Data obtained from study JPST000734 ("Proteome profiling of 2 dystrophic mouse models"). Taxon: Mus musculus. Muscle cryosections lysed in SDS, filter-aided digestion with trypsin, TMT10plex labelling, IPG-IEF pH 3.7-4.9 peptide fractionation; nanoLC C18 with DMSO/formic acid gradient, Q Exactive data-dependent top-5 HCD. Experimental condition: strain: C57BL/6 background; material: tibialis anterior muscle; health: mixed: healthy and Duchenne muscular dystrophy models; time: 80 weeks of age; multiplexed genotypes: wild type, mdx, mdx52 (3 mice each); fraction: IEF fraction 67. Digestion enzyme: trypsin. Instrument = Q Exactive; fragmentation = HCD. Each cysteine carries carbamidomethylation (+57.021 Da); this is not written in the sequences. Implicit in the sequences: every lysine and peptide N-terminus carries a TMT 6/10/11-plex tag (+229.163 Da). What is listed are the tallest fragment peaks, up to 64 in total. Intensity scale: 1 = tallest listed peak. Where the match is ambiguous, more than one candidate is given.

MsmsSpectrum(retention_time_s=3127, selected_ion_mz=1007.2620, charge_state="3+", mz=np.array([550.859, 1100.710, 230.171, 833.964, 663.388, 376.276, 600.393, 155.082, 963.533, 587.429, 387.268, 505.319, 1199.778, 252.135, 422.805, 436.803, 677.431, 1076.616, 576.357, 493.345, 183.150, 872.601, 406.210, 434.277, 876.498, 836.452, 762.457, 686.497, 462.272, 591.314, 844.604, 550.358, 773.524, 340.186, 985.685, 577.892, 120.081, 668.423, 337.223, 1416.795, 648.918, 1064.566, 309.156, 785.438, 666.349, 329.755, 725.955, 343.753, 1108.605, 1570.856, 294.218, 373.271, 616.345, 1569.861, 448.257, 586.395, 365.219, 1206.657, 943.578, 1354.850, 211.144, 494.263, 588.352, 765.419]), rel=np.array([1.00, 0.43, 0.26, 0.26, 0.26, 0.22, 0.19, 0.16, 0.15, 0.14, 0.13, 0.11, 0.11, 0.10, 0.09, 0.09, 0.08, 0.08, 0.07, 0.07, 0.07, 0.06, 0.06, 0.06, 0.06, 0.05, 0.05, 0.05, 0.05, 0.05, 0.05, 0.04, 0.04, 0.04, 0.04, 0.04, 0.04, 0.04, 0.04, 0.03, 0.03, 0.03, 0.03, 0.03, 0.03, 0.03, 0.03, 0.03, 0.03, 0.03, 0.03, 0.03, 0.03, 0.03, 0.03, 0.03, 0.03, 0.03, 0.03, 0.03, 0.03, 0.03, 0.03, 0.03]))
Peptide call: KVSVLDVPGPPGPIEISNVSAEK (99%)
Molecular formula: C128[13C]12H234N29[15N]3O40
Monoisotopic mass: 3018.7574 Da
Precursor mass error: +2.2 ppm
Bond coverage: 18 of 22
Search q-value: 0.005
Taxon: Mus musculus
Termini: one end was not made by the enzyme
Assigned peaks: PG internal 155.082 | PI-CO internal 183.150 | PI internal 211.144 | whole tag 230.171 | PGP internal 252.135 | b1^2 294.218 | GPPG internal 309.156 | PIE internal 340.186 | b2^2 343.753 | PGPI internal 365.219 | y1 376.276 | b3^2 387.268 | PGPPG internal 406.210 | b4^2 436.803 | PPGPI internal 462.272 | b5^2 493.345 | PGPIE internal 494.263 | y2 505.319 | b6^2 550.859 | y3 576.357 | b1 587.429 | PPGPIE internal 591.314 | b7^2 600.393 | b8^2 648.918 | y4 663.388 | b9-H2O^2 668.423 | b9^2 677.431 | b2 686.497 | b10^2 725.955 | y5 762.457 | b3 773.524 | y13^2 785.438 | y14^2 833.964 | a4 844.604 | b4 872.601 | y6 876.498 | y7 963.533 | b5 985.685 | y8 1076.616 | b6 1100.710 | b7 1199.778 | y13 1569.861 | y13 iso1 1570.856